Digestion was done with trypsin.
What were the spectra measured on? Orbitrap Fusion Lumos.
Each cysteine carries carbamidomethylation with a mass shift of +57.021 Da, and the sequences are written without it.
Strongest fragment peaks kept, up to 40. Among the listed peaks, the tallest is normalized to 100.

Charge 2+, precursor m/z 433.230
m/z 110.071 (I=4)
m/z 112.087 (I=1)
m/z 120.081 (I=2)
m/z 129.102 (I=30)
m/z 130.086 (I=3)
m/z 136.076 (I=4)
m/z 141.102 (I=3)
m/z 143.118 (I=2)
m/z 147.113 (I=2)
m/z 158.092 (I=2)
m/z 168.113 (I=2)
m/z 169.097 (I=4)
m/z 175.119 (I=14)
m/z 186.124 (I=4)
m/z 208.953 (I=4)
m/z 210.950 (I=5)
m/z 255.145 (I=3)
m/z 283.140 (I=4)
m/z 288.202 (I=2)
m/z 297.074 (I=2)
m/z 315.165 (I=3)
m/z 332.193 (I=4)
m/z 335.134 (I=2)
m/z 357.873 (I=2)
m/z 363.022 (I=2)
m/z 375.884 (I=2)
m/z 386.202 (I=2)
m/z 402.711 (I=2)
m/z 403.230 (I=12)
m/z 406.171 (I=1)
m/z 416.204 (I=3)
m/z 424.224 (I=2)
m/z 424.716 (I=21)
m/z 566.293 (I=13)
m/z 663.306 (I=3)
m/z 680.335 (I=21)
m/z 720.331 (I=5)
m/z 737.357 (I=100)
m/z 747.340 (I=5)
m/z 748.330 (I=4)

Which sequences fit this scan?
KGEYVNR
Confidence: very likely

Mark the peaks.
737.36 y6
424.72 p-NH3²⁺
680.34 y5
175.12 y1
720.33 y6-NH3
136.08 Y immonium
169.10 b2-NH3
186.12 b2
315.17 b3
663.31 y5-NH3
158.09 y1-NH3
168.11 b2-H2O
424.22 p-H2O²⁺
112.09 R-NH3 immonium

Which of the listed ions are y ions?
y1, y5 and y6.